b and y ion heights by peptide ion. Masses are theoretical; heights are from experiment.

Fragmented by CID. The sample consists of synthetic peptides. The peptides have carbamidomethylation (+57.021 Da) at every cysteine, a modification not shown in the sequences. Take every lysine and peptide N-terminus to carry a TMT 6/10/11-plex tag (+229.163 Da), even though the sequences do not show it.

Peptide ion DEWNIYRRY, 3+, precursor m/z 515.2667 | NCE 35
182.08 6 y1
247.65 2 y3^2
329.18 5 y4^2
338.18 6 y2
345.20 33 b1
385.72 4 y5^2
442.74 6 y6^2
474.24 64 b2
494.28 10 y3
535.78 100 y7^2
600.30 48 y8^2
603.81 15 b7^2
657.35 6 y4
660.32 16 b3
681.86 8 b8^2
774.36 32 b4
887.45 5 b5

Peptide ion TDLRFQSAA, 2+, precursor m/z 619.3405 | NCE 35
331.22 4 b1
358.22 8 b4^2
431.75 2 b5^2
446.24 98 b2
495.78 8 b6^2
523.25 1 y5
539.30 8 b7^2
559.33 5 b3
574.82 12 b8^2
679.35 2 y6
715.43 3 b4
792.44 100 y7
862.50 1 b5
907.46 5 y8
990.56 1 b6

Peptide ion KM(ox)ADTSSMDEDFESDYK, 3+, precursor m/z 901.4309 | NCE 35
376.28 17 y1
435.72 4 y5^2
460.77 25 b4^2
539.34 79 y2
554.81 4 b6^2
587.43 4 b1
598.32 12 b7^2
631.29 4 y8^2
654.37 21 y3
663.84 8 b8^2
688.81 4 y9^2
721.36 79 b9^2
741.40 67 y4
754.33 25 y10^2
785.88 29 b10^2
843.39 100 b11^2
870.44 62 y5
891.88 25 y13^2
916.93 12 b12^2
920.53 8 b4
949.40 42 y14^2
981.45 58 b13^2
1017.51 58 y6
1024.96 12 b14^2
1082.48 75 b15^2
1108.61 8 b6
1132.54 29 y7
1164.01 4 b16^2
1261.58 33 y8
1376.61 12 y9
1782.76 12 y13

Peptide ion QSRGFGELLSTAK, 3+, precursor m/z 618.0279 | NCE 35
301.18 5 b3^2
329.70 2 b4^2
358.23 6 b1
374.74 2 y5^2
376.28 42 y1
403.23 2 b5^2
431.74 6 b6^2
445.26 2 b2
447.31 45 y2
496.26 100 b7^2
524.32 2 y8^2
548.36 47 y3
552.80 75 b8^2
601.36 22 b3
609.35 69 b9^2
626.36 1 y10^2
635.39 97 y4
652.86 49 b10^2
658.38 1 b4
703.39 17 b11^2
704.41 5 y11^2
738.90 22 b12^2
747.93 19 y12^2
748.48 42 y5
805.45 1 b5
861.56 17 y6
862.47 11 b6
991.52 6 b7
1047.62 2 y8
1104.60 8 b8
1217.68 4 b9
1251.71 3 y10
1304.72 2 b10
1476.80 1 b12

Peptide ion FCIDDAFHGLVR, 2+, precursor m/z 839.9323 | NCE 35
274.19 1 y2
377.24 10 b1
444.29 6 y4
537.27 16 b2
581.35 9 y5
618.29 10 b8^2
646.80 32 b9^2
650.35 5 b3
651.82 2 y11^2
703.34 17 b10^2
728.42 6 y6
752.88 9 b11^2
765.38 60 b4
799.46 100 y7
880.41 86 b5
914.48 57 y8
951.44 10 b6
1029.51 15 y9
1098.51 17 b7
1142.60 11 y10
1235.57 5 b8
1292.59 2 b9
1302.63 16 y11
1405.68 3 b10
1504.75 11 b11

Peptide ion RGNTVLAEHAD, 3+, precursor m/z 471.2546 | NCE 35
205.08 3 y2
342.14 2 y3
379.23 3 b5^2
435.77 7 b6^2
443.29 1 b2
535.81 100 b8^2
542.22 1 y5
604.34 22 b9^2
639.86 1 b10^2
655.30 2 y6
1070.62 1 b8

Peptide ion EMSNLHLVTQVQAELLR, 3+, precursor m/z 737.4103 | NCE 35
288.20 3 y2
359.21 3 b1
401.29 10 y3
471.24 100 b6^2
490.25 3 b2
530.33 12 y4
577.29 57 b3
601.37 16 y5
627.84 7 b9^2
635.38 3 y11^2
691.87 42 b10^2
703.91 16 y12^2
729.43 25 y6
741.40 6 b11^2
760.45 3 y13^2
804.41 70 b5
805.43 43 b12^2
817.47 1 y14^2
828.49 35 y7
840.95 13 b13^2
860.99 1 y15^2
905.47 14 b14^2
926.51 3 y16^2
941.47 12 b6
956.55 25 y8
962.01 9 b15^2
1018.56 14 b16^2
1054.56 3 b7
1057.60 65 y9
1153.62 3 b8
1156.67 46 y10
1269.75 19 y11

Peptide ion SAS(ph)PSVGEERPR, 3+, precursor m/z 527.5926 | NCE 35
175.12 2 y1
214.64 9 y3^2
272.17 5 y2
279.16 16 y4^2
343.68 1 y5^2
372.19 18 y6^2
388.24 2 b2
421.73 8 y7^2
428.27 3 y3
465.24 2 y8^2
513.77 100 y9^2
555.24 3 b3
557.32 2 y4
655.30 6 b10^2
703.83 3 b11^2
743.38 3 y6
1024.45 2 b8
1153.50 1 b9

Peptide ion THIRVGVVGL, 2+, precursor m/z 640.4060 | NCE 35
189.12 1 y2
288.19 6 y3
331.22 26 b1
418.77 7 b5^2
447.28 28 b6^2
468.28 38 b2
475.30 10 y9^2
496.81 65 b7^2
543.35 4 y6
546.35 100 b8^2
574.86 53 b9^2
581.36 22 b3
699.45 31 y7
737.46 8 b4
812.54 33 y8
836.53 7 b5
893.55 4 b6
949.59 65 y9
992.62 17 b7
1091.69 4 b8
1148.71 1 b9

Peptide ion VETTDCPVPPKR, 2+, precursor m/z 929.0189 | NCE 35
329.24 5 b1
458.28 10 b2
532.38 1 y2
541.82 26 y7^2
559.33 5 b3
599.33 2 y8^2
629.43 3 y3
660.38 5 b4
700.38 7 y10^2
726.48 48 y4
764.90 3 y11^2
775.40 100 b5
825.55 2 y5
841.96 5 b11^2
922.60 8 y6
935.43 4 b6
1032.49 4 b7
1082.63 85 y7
1131.56 31 b8
1197.66 5 y8
1298.71 6 y9
1399.76 6 y10
1528.80 7 y11
1682.92 4 b11

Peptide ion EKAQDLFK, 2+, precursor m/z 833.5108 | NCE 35
359.21 4 b1
376.28 18 y1
515.80 11 b5^2
523.34 11 y2
572.34 4 b6^2
636.43 89 y3
645.88 6 b7^2
654.41 31 y7^2
716.47 11 b2
751.46 9 y4
787.51 8 b3
879.51 5 y5
915.57 8 b4
950.55 12 y6
1030.59 100 b5
1143.68 11 b6
1290.75 16 b7
1307.81 8 y7

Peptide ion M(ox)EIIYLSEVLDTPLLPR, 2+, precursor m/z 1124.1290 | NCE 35
506.25 3 b2
595.39 19 y5
619.33 6 b3
696.44 100 y6
732.42 10 b4
811.47 10 y7
895.48 13 b5
924.55 13 y8
1008.56 10 b6
1023.62 13 y9
1095.60 16 b7
1152.66 6 y10
1224.64 6 b8
1239.69 19 y11
1323.71 10 b9
1352.78 13 y12
1436.79 10 b10
1515.84 23 y13
1551.82 61 b11
1628.93 19 y14
1652.87 10 b12
1742.01 10 y15
1871.05 6 y16
1976.09 3 b15